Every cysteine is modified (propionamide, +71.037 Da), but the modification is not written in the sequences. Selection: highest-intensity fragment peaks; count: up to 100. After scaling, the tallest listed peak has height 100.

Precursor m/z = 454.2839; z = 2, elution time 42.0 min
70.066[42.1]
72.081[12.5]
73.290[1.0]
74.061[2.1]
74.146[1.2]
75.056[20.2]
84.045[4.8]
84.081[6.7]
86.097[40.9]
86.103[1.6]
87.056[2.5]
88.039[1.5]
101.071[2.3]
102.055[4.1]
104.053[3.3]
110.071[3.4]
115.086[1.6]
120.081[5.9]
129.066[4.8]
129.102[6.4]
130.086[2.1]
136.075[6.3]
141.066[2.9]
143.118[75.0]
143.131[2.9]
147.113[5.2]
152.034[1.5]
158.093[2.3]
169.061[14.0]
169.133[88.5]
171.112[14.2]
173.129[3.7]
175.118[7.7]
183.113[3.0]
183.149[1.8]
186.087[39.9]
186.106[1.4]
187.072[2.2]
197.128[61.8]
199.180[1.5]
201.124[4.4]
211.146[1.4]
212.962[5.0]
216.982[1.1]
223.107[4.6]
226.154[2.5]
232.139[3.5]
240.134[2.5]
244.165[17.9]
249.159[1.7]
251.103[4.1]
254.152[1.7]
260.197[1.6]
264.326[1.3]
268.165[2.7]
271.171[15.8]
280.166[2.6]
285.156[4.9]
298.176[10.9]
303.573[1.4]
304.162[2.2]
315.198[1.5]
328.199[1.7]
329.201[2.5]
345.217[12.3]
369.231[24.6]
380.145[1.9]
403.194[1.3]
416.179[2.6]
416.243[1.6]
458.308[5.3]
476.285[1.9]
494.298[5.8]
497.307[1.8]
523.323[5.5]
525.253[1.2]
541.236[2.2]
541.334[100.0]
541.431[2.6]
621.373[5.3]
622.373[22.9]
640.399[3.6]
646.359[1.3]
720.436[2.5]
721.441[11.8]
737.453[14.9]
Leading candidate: GIPVPVTPK [99%]
Mods: none; Formula: C43H74N10O11; Theoretical neutral mass: 906.5539 Da; Mass error: -0.7 ppm; Bonds covered: 5 of 8; Protein match: Argininosuccinate synthase (ASS1, P14568); Protein positions: 168-176; Species: Bos taurus; Stretches of unproven order: G1-I2, P5-T7
Assigned peaks: 147.113 [y1], 244.165 [y2], 541.334 [y5], 271.171 [y5^2+], 640.399 [y6], 737.453 [y7], 369.231 [y7^2+], 171.112 [b2], 268.165 [b3], 129.102 [y1-H2O], 130.086 [y1-NH3], 226.154 [y2-H2O], 523.323 [y5-H2O], 143.118 [a2], 169.133 [int. PV-CO], 173.129 [int. VT-CO], 183.113 [int. VT-H2O], 183.149 [int. IP-CO], 197.128 [int. PV], 201.124 [int. VT], 211.146 [int. IP], 280.166 [int. PVT-H2O], 298.176 [int. PVT], 494.298 [int. PVPVT], 70.066 [imm P], 72.081 [imm V], 74.061 [imm T], 84.081 [imm K-NH3], 86.097 [imm L/I]

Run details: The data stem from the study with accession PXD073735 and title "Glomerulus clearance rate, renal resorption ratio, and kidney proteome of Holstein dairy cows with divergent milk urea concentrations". Species of origin: Bos taurus. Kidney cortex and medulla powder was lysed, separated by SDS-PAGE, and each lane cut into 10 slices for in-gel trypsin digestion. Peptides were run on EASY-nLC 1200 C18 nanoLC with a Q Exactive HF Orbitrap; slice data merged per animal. Sample details: strain: German Holstein; material: kidney cortex and medulla; medium: total mixed ration, 15% crude protein. enzyme=trypsin. Spectrometer: Q Exactive HF.